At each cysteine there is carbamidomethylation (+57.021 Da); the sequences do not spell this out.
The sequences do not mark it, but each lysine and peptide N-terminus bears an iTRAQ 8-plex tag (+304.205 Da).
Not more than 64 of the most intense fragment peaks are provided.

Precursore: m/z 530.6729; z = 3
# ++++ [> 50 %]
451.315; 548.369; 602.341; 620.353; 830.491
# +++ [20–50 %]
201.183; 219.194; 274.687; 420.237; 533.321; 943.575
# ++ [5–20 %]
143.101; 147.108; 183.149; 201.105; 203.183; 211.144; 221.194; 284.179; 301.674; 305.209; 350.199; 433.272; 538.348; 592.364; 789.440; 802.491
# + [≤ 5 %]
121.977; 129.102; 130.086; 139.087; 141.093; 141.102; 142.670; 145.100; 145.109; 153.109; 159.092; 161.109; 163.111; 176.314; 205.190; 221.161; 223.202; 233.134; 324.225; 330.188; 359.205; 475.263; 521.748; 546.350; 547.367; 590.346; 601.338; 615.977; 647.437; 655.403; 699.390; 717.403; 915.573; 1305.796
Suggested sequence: DLSPLLVPK
ID confidence: firm, 99%
Chemical formula: C60[13C]14H128N16[15N]2O19 | Error: -2.8 ppm | Explained intensity: 70% | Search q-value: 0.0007 | Order taken from the database: none
Labelled peaks:
  451.32 y1
  548.37 y2
  274.69 y2(2+)
  647.44 y3
  324.23 y3(2+)
  420.24 b1
  533.32 b2
  620.35 b3
  717.40 b4
  830.49 b5
  943.58 b6
  602.34 b3-H2O
  699.39 b4-H2O
  592.36 a3
  802.49 a5
  915.57 a6
  183.15 int. PL-CO
  211.14 int. PL
  305.21 whole tag

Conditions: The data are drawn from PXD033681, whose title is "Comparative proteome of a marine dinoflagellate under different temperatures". Taxon: Prorocentrum donghaiense. Conditions of this sample: material: cells; medium: K medium in filtered seawater (30 psu); itraq mix: 19, 22, 25 and 28 °C, two biological replicates each. Digestion: trypsin. Acquisition details: instrument Q Exactive, fragmentation HCD.